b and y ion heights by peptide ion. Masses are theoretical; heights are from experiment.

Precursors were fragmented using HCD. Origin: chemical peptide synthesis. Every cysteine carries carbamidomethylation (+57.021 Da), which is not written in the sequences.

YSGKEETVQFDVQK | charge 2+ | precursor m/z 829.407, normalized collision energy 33
147.113[71] y1
251.103[38] b2
275.171[89] y2
308.124[7] b3
374.240[93] y3
436.219[40] b4
489.267[78] y4
511.743[16] b9^2+
565.262[73] b5
585.277[4] b10^2+
636.335[78] y5
642.791[22] b11^2+
675.849[33] y11^2+
694.304[51] b6
704.359[60] y12^2+
747.875[58] y13^2+
756.354[2] b13^2+
764.394[80] y6
795.352[33] b7
863.462[49] y7
894.420[44] b8
964.510[71] y8
1022.479[22] b9
1093.552[78] y9
1169.547[11] b10
1222.595[100] y10
1284.574[33] b11
1350.690[4] y11
1383.643[16] b12
1407.711[18] y12
1494.743[7] y13
1511.701[7] b13

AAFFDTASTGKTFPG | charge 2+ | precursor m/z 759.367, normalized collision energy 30
143.081[4] b2
173.092[100] y2
290.150[24] b3
320.160[6] y3
433.224[6] y9^2+
437.218[4] b4
552.245[4] b5
606.325[7] y6
653.293[4] b6
707.372[5] y7
724.330[4] b7
794.404[13] y8
811.362[2] b8
865.441[6] y9
966.489[5] y10
1081.516[10] y11
1198.574[6] b12
1228.584[4] y12
1345.642[6] b13

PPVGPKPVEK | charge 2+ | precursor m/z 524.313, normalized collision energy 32
147.113[24] y1
195.113[8] b2
276.155[15] y2
294.181[10] b3
351.203[5] b4
377.727[7] y7^2+
386.739[4] b8^2+
427.261[10] y8^2+
451.261[8] b9^2+
472.277[18] y4
475.787[100] y9^2+
576.350[17] b6
697.424[6] y6
754.446[34] y7
772.472[18] b8
853.514[17] y8
901.514[28] b9
950.567[33] y9

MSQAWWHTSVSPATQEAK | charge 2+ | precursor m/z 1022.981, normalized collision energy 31
147.113[17] y1
218.150[45] y2
347.138[31] b3
347.193[21] y3
418.175[76] b4
475.251[21] y4
558.240[3] b9^2+
604.255[34] b5
628.318[14] y12^2+
721.357[3] y13^2+
744.389[100] y7
790.334[21] b6
814.397[7] y14^2+
831.421[83] y8
849.915[7] y15^2+
913.945[3] y16^2+
927.393[31] b7
930.489[24] y9
957.461[7] y17^2+
1017.521[55] y10
1028.441[28] b8
1115.473[14] b9
1118.569[86] y11
1214.541[14] b10
1255.628[90] y12
1301.573[28] b11
1441.707[41] y13
1627.786[7] y14

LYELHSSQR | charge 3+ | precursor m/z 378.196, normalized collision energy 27
175.119[9] y1
277.155[5] b2
303.178[3] y2
307.654[91] y5^2+
364.196[48] y6^2+
390.210[17] y3
406.197[4] b3
428.717[34] y7^2+
477.242[93] y4
510.249[100] y8^2+
614.300[50] y5
727.385[24] y6
856.427[4] y7

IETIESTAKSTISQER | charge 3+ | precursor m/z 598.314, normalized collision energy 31
175.119[10] y1
243.134[50] b2
304.162[2] y2
344.182[14] b3
432.220[4] y3
474.759[5] y8^2+
510.278[4] y9^2+
519.252[19] y4
560.801[7] y10^2+
604.318[24] y11^2+
632.336[10] y5
668.839[41] y12^2+
725.381[22] y13^2+
733.384[14] y6
775.905[100] y14^2+
820.416[44] y7
840.426[42] y15^2+
948.511[20] y8
1019.548[15] y9
1120.596[7] y10
1207.628[9] y11
1336.670[9] y12

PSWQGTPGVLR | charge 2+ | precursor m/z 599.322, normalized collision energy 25
185.092[20] b2
371.171[10] b3
499.230[30] b4
507.280[40] y9^2+
541.346[50] y5
642.393[10] y6
657.299[10] b6
699.415[100] y7
827.473[50] y8
1013.553[30] y9
1100.585[30] y10

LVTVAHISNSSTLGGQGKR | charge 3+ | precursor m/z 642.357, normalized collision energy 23
175.119[9] y1
213.160[23] b2
314.207[9] b3
358.214[9] y7^2+
545.315[5] y5
596.307[14] y12^2+
602.337[36] y6
652.849[14] y13^2+
715.421[9] y7
721.379[41] y14^2+
734.456[5] b7
756.898[41] y15^2+
806.432[18] y16^2+
816.469[5] y8
856.956[100] y17^2+
906.490[5] y18^2+